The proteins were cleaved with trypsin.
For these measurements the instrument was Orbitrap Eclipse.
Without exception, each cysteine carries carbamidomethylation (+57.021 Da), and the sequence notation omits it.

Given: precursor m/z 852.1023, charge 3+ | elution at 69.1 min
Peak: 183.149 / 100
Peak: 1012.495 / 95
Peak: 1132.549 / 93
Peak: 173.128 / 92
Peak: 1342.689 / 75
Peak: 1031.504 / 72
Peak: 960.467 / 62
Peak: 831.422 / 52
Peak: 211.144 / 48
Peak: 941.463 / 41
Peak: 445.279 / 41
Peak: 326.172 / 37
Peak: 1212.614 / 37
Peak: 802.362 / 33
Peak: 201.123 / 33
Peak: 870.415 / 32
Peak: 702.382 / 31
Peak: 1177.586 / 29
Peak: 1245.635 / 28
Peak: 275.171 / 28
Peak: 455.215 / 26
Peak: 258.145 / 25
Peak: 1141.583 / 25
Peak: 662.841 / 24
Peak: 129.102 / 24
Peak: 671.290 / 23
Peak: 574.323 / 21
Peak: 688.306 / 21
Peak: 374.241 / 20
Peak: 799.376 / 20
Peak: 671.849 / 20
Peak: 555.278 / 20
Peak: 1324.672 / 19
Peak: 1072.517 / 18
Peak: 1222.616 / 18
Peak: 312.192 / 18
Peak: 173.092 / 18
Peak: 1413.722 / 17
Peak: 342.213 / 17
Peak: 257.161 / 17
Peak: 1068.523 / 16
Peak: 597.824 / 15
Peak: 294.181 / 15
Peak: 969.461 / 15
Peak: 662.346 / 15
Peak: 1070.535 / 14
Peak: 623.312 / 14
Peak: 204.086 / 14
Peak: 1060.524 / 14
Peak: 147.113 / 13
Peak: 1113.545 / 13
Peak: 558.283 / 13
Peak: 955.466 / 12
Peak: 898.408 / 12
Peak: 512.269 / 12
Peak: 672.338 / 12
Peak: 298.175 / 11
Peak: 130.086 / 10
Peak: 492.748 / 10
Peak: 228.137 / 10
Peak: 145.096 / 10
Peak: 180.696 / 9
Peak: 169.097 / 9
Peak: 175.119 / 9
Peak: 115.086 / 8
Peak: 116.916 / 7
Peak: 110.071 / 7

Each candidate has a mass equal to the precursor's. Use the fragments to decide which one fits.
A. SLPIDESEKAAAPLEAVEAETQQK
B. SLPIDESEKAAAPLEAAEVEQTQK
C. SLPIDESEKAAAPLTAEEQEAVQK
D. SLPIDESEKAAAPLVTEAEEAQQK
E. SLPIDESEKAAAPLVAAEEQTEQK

The peptide is SLPIDESEKAAAPLTAEEQEAVQK (C). Matched b and y ions: 15 for A, 15 for B, 22 for C, 15 for D and 15 for E.

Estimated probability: 99%
Peak annotations: {"y1": 147.113, "y2": 275.171, "y3": 374.241, "y4": 445.279, "y5": 574.323, "y6": 702.382, "y7": 831.422, "y8": 960.467, "y9": 1031.504, "y10": 1132.549, "y11": 1245.635, "y11++": 623.312, "y12": 1342.689, "y12++": 671.849, "y13": 1413.722, "y20++": 1072.517, "y22++": 1177.586, "b2": 201.123, "b3": 298.175, "b10": 1070.535, "b11": 1141.583, "b12": 1212.614, "y1-H2O": 129.102, "y1-NH3": 130.086, "y2-H2O": 257.161, "y2-NH3": 258.145, "y12-H2O": 1324.672, "y12-H2O++": 662.841, "a2": 173.128, "int. TA-CO": 145.096, "int. AP": 169.097, "int. TA": 173.092, "int. LP-CO": 183.149, "int. LP": 211.144, "int. VQ": 228.137, "int. PLT-H2O": 294.181, "int. PLT": 312.192, "int. PID": 326.172, "int. KAAA": 342.213, "int. PIDE": 455.215, "int. PLTAE": 512.269, "int. PIDESE": 671.290}